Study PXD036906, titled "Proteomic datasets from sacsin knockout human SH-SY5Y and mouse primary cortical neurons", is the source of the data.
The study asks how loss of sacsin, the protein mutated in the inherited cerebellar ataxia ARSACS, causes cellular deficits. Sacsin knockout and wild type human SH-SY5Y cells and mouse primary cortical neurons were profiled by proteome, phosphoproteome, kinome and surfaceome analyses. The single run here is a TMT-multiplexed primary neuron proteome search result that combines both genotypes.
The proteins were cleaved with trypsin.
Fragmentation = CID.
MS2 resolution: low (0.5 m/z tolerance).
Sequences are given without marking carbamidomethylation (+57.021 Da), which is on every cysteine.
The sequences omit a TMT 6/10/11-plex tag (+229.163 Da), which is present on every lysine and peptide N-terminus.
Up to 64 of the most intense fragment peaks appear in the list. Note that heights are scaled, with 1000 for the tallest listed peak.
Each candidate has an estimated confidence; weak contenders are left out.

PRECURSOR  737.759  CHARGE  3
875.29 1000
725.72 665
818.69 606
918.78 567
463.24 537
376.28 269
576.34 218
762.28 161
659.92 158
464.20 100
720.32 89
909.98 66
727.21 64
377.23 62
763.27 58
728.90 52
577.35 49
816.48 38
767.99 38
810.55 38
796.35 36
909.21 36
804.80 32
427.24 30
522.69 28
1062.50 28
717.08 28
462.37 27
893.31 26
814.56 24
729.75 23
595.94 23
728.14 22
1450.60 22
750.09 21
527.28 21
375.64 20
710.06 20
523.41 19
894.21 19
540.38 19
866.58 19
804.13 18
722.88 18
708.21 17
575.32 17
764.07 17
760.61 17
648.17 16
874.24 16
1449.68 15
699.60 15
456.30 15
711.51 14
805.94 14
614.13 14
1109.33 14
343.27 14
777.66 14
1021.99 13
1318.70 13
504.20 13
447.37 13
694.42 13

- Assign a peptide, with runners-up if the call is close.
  {"ILASLSTFQQMWISK": "almost certain, 99%"}

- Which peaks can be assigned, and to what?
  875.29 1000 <b13++>
725.72 665 <b11++>
818.69 606 <b12++>
918.78 567 <b14++>
463.24 537 <y2>
376.28 269 <y1>
576.34 218 <y3>
762.28 161 <y4>
659.92 158 <b10++>
464.20 100 <y2 13C>
720.32 89 <?>
909.98 66 <?>
727.21 64 <?>
377.23 62 <y1 13C>
763.27 58 <y4 13C>
728.90 52 <?>
577.35 49 <y3 13C>
816.48 38 <?>
767.99 38 <?>
810.55 38 <?>
796.35 36 <b6-H2O>
909.21 36 <?>
804.80 32 <?>
427.24 30 <?>
522.69 28 <b8-H2O++>
1062.50 28 <b8>
717.08 28 <?>
462.37 27 <?>
893.31 26 <y5>
814.56 24 <b6>
729.75 23 <?>
595.94 23 <b9++>
728.14 22 <?>
1450.60 22 <?>
750.09 21 <?>
527.28 21 <b3>
375.64 20 <?>
710.06 20 <?>
523.41 19 <?>
894.21 19 <?>
540.38 19 <?>
866.58 19 <?>
804.13 18 <?>
722.88 18 <?>
708.21 17 <?>
575.32 17 <?>
764.07 17 <?>
760.61 17 <?>
648.17 16 <?>
874.24 16 <?>
1449.68 15 <?>
699.60 15 <?>
456.30 15 <?>
711.51 14 <?>
805.94 14 <?>
614.13 14 <?>
1109.33 14 <?>
343.27 14 <?>
777.66 14 <?>
1021.99 13 <?>
1318.70 13 <b10>
504.20 13 <?>
447.37 13 <?>
694.42 13 <?>

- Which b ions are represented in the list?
  b3, b6, b8, b9, b10, b11, b12, b13 and b14.

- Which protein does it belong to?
  Actin, cytoplasmic 2 (Actg1, P63260), residues 345 to 359 (other genes whose proteins hold it: 5).

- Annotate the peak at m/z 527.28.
  m/z 527.28: b3, the first 3 residues (ILA), charge 1+.